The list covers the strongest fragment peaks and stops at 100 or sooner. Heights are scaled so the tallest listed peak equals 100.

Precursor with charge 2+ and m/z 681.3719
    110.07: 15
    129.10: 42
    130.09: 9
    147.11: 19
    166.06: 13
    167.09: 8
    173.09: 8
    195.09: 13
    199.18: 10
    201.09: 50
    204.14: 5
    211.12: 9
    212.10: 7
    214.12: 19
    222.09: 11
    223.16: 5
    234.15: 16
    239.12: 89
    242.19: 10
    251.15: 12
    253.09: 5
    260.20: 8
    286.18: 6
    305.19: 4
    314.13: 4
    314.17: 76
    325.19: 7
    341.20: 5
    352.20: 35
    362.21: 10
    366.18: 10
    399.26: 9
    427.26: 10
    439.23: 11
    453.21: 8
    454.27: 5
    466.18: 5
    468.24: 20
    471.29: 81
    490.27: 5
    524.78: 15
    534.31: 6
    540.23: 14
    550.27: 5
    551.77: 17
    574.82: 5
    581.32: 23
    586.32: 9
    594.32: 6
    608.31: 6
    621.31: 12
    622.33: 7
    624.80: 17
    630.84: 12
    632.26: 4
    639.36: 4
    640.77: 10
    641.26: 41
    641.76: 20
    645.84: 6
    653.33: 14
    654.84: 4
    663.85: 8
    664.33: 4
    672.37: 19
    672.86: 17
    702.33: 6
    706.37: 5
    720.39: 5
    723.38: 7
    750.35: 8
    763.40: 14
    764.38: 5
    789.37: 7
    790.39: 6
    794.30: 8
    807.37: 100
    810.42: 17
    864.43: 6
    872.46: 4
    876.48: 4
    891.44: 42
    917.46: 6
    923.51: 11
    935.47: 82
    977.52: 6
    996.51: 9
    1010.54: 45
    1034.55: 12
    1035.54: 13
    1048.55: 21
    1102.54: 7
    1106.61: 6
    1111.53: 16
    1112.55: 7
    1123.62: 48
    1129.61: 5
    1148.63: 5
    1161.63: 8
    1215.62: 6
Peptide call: THLSLSHDPNLK - 90%
Mods: none
Molecular formula: C59H96N18O19
Monoisotopic mass: 1360.7099 Da
Precursor error: +14.2 ppm
Intensity explained: 40%
Bonds covered: 10 of 11
Fragment matches: {"239.12": "b2", "471.29": "y4", "1123.62": "y10", "1010.54": "y9", "129.10": "y1-18", "891.44": "b8", "352.20": "b3", "672.37": "prec-18(2+)", "147.11": "y1", "810.42": "y7", "551.77": "b10(2+)", "672.86": "prec-17(2+)", "110.07": "H immonium", "630.84": "y11(2+)", "439.23": "b4", "923.51": "y8", "242.19": "y2-18", "211.12": "a2", "130.09": "y1-17", "586.32": "y5", "453.21": "internal LSHD", "260.20": "y2", "723.38": "y6", "325.19": "internal PNL", "622.33": "y11-17(2+)", "1102.54": "b10", "608.31": "b11(2+)", "534.31": "b5-18", "1215.62": "b11", "454.27": "y4-17"}

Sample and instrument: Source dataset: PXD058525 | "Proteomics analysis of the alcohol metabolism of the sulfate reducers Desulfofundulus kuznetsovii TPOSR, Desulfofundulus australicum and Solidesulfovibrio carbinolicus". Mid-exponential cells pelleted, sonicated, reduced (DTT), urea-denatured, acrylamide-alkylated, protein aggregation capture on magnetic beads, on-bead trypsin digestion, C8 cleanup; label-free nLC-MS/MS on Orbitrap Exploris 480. Sample details: material: cells; genotype: wild type; treatment: electron donor: methanol; dose: 20 mM; medium: sulfate basal medium with cobalt and vitamin B12; time: mid-exponential phase. Proteolysis was carried out with trypsin. Precursors were fragmented using HCD; instrument: Orbitrap Exploris 480.